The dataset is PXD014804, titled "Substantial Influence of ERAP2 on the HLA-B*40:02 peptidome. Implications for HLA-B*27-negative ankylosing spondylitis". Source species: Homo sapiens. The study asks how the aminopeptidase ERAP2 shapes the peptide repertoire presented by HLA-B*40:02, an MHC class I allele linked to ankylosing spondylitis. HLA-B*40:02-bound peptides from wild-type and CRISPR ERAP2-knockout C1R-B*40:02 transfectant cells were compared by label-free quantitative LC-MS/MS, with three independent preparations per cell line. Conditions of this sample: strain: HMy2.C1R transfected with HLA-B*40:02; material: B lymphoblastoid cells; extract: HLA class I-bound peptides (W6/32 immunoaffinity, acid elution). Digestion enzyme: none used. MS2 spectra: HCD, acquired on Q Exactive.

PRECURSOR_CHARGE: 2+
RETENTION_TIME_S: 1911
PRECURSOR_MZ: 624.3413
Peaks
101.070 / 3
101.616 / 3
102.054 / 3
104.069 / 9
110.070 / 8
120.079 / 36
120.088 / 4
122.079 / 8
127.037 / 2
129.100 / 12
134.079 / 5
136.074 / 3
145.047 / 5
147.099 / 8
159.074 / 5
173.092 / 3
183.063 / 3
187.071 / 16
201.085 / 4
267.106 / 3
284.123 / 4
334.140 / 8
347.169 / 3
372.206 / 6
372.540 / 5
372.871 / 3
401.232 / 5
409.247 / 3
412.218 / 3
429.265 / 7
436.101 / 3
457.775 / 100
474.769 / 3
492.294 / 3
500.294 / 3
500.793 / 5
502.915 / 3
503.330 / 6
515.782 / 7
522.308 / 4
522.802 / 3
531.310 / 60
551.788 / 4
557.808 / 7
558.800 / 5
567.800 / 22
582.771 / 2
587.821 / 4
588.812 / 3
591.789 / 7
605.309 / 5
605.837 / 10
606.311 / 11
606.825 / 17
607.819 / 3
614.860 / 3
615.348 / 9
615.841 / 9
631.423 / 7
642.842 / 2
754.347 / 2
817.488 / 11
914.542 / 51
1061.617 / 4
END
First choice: GEFPGEKSKRL
Chance of being right: 99%
Modifications: none
Molecular formula: C55H90N16O17
Calculated mass: 1246.6670 Da
Mass error: +0.9 ppm
Matched intensity: 54%
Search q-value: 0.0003
Protein match: General transcription factor 3C polypeptide 1 (GTF3C1, Q12789)
Observed mass: 1246.668 Da
Annotation: {"102.054": "immonium E", "120.079": "immonium F", "159.074": "a2", "187.071": "b2", "284.123": "int(PGE)", "334.140": "b3", "409.247": "y7^2", "412.218": "int(PGEK)", "457.775": "y8^2", "503.330": "y4", "522.308": "y9-18^2", "531.310": "y9^2", "631.423": "y5", "817.488": "y7", "914.542": "y8", "1061.617": "y9"}